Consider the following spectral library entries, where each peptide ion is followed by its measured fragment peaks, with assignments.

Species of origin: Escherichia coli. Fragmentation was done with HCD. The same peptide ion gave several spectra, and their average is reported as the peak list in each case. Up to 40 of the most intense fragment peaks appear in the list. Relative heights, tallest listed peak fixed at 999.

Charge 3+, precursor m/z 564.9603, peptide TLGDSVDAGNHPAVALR
101.071 ... 121; 102.055 ... 54; 110.071 ... 259 "immonium H"; 120.081 ... 275; 129.102 ... 265;
130.087 ... 132; 136.076 ... 346; 141.102 ... 58; 143.118 ... 115; 147.113 ... 215;
157.134 ... 74 "int AL-28"; 158.092 ... 57 "y1-17"; 159.113 ... 70 "int SV-28"; 169.134 ... 284; 173.129 ... 158;
175.119 ... 444 "y1"; 183.113 ... 67; 183.149 ... 53; 185.128 ... 89 "int AL"; 185.165 ... 219;
187.108 ... 170 "int SV"; 187.144 ... 999 "a2"; 197.128 ... 58 "b2-18"; 200.140 ... 142; 201.124 ... 188;
213.160 ... 191; 215.139 ... 149 "b2"; 228.134 ... 64; 229.118 ... 83; 242.077 ... 53 "int GDS-18";
260.088 ... 82 "int GDS"; 359.239 ... 60 "y3"; 556.315 ... 67; 613.331 ... 75; 626.399 ... 459 "y6";
763.457 ... 79 "y7"; 902.422 ... 139; 934.522 ... 83 "y9"; 1005.563 ... 58 "y10"; 1120.582 ... 107 "y11"
Posterior probability: 99%

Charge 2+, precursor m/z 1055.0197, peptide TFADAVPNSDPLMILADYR
167.197 ... 47; 167.309 ... 34; 175.119 ... 42 "y1"; 185.128 ... 41 "int LA"; 221.128 ... 94 "a2";
249.123 ... 103 "b2"; 258.108 ... 60 "int ADA"; 286.140 ... 38 "int DAV"; 320.160 ... 42 "b3"; 334.140 ... 76 "int FAD";
338.182 ... 277 "y2"; 341.146 ... 40; 405.176 ... 39 "int FADA"; 417.176 ... 85 "b4-18"; 435.187 ... 105 "b4";
440.214 ... 35; 461.203 ... 32; 478.229 ... 49 "a5"; 488.212 ... 190 "b5-18"; 489.225 ... 60;
506.224 ... 176 "b5"; 516.246 ... 41; 524.246 ... 31 "y4"; 560.273 ... 51; 577.298 ... 48 "a6";
587.282 ... 92 "b6-18"; 605.293 ... 74 "b6"; 637.330 ... 62 "y5"; 750.415 ... 39 "y6"; 752.877 ... 51 "y13^2";
786.391 ... 31; 970.477 ... 44; 1091.591 ... 405 "y9"; 1206.619 ... 32 "y10"; 1267.681 ... 33;
1293.650 ... 38 "y11"; 1385.739 ... 36; 1487.724 ... 43 "y13-17"; 1504.746 ... 999 "y13"; 1603.817 ... 42 "y14"
Posterior probability: 99%

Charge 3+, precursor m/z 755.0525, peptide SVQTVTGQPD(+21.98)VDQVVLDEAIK
101.071 ... 476 "immonium Q"; 102.055 ... 98 "immonium E"; 110.071 ... 275; 120.081 ... 448; 129.066 ... 98;
129.102 ... 369 "y1-18"; 130.086 ... 279 "y1-17"; 136.076 ... 391; 147.113 ... 579 "y1"; 159.113 ... 999 "a2";
169.134 ... 116; 171.113 ... 101; 173.129 ... 155; 175.119 ... 261; 185.092 ... 99;
185.165 ... 109; 187.108 ... 299 "b2"; 197.129 ... 120; 199.180 ... 93; 212.103 ... 241 "int QT-18";
213.087 ... 139; 227.104 ... 100; 229.119 ... 93 "int LD"; 230.114 ... 133 "int QT"; 240.098 ... 132;
258.109 ... 238; 260.197 ... 261 "y2"; 315.167 ... 164 "b3"; 316.114 ... 133 "int DEA"; 331.235 ... 119 "y3";
398.203 ... 154 "b4-18"; 416.217 ... 92 "b4"; 460.279 ... 126 "y4"; 518.234 ... 128; 575.305 ... 105 "y5";
688.390 ... 138 "y6"; 787.461 ... 148 "y7"; 879.414 ... 148; 1003.471 ... 121; 1462.745 ... 127 "y13"
Posterior probability: 99%

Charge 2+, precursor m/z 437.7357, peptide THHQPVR
110.071 ... 315 "immonium H"; 129.102 ... 451; 130.087 ... 160; 136.076 ... 268; 143.081 ... 137;
147.113 ... 581; 166.061 ... 113; 167.093 ... 156; 175.119 ... 839 "y1"; 195.088 ... 186;
222.087 ... 100; 230.149 ... 150; 231.153 ... 189; 239.113 ... 545 "b2"; 248.161 ... 518;
249.163 ... 697; 253.093 ... 204; 259.148 ... 109; 266.124 ... 153; 272.124 ... 94;
273.127 ... 154; 285.683 ... 165; 292.128 ... 90; 310.175 ... 191; 318.682 ... 265 "y5^2";
336.195 ... 239; 346.664 ... 147; 366.177 ... 91; 371.239 ... 273 "y3"; 375.206 ... 223;
376.168 ... 95 "b3"; 387.210 ... 237 "y6^2"; 393.216 ... 107; 401.222 ... 112; 402.162 ... 130;
419.233 ... 359; 420.168 ... 110; 499.297 ... 276 "y4"; 555.264 ... 89; 636.356 ... 999 "y5"
Posterior probability: 99%

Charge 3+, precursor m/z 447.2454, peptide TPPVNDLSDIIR
104.053 ... 72; 110.072 ... 241; 120.081 ... 262; 124.510 ... 133; 124.520 ... 103;
124.526 ... 106; 124.534 ... 204; 124.544 ... 122; 124.556 ... 127; 124.564 ... 76;
129.102 ... 93; 136.076 ... 62; 149.045 ... 89; 155.081 ... 59; 167.055 ... 80;
169.133 ... 209 "int PV-28"; 171.113 ... 405 "a2"; 175.119 ... 357 "y1"; 183.113 ... 63 "int LS-18"; 197.128 ... 119 "int PV";
199.108 ... 265 "b2"; 201.123 ... 112 "int LS"; 253.093 ... 86; 271.176 ... 126 "y2-17"; 288.202 ... 232 "y2";
296.160 ... 85 "b3"; 301.774 ... 114; 301.796 ... 82; 343.015 ... 110; 359.028 ... 132;
361.025 ... 600; 395.229 ... 104 "b4"; 401.286 ... 460 "y3"; 426.198 ... 223 "int PVND"; 430.228 ... 61;
509.271 ... 102 "b5"; 516.313 ... 368 "y4"; 523.250 ... 205 "int PPVND"; 603.345 ... 999 "y5"; 624.298 ... 535 "b6"
Posterior probability: 99%